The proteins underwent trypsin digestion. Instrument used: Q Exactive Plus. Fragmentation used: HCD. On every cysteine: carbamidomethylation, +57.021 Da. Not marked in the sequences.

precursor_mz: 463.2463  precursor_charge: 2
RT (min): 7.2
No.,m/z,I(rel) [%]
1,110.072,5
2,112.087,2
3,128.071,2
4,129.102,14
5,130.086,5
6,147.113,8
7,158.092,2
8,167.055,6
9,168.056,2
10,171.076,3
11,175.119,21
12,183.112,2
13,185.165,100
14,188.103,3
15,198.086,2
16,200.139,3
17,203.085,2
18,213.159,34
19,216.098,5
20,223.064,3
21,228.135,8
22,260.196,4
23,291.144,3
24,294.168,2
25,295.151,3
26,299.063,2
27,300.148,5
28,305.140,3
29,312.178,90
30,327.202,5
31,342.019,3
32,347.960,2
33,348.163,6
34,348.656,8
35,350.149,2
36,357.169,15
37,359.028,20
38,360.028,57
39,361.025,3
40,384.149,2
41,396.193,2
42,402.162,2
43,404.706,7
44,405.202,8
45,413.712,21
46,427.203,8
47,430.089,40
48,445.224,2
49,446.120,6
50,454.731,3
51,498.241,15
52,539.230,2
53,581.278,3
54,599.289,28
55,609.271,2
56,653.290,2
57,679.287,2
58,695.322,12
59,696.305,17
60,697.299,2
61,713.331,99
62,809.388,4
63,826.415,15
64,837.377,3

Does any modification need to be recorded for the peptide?
No reportable modification.

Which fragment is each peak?
110.072 = imm. H | 112.087 = imm. R-NH3 | 158.092 = y1-NH3 | 175.119 = y1 | 185.165 = a2 | 188.103 = internal NT-CO | 198.086 = internal NT-H2O | 200.139 = internal LN-CO | 213.159 = b2 | 216.098 = internal NT | 228.135 = internal LN | 291.144 = y5-H2O++ | 294.168 = y2-H2O | 295.151 = y2-NH3 | 300.148 = y5++ | 312.178 = y2 | 327.202 = b3 | 348.163 = y6-H2O++ | 348.656 = y6-NH3++ | 357.169 = y6++ | 402.162 = internal NTAD | 404.706 = y7-H2O++ | 405.202 = y7-NH3++ | 413.712 = y7++ | 427.203 = y3 | 454.731 = prec-NH3++ | 498.241 = y4 | 581.278 = y5-H2O | 599.289 = y5 | 695.322 = y6-H2O | 696.305 = y6-NH3 | 713.331 = y6 | 809.388 = y7-NH3 | 826.415 = y7

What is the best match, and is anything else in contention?
VLNTADHR - very high

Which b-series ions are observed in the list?
b2 and b3.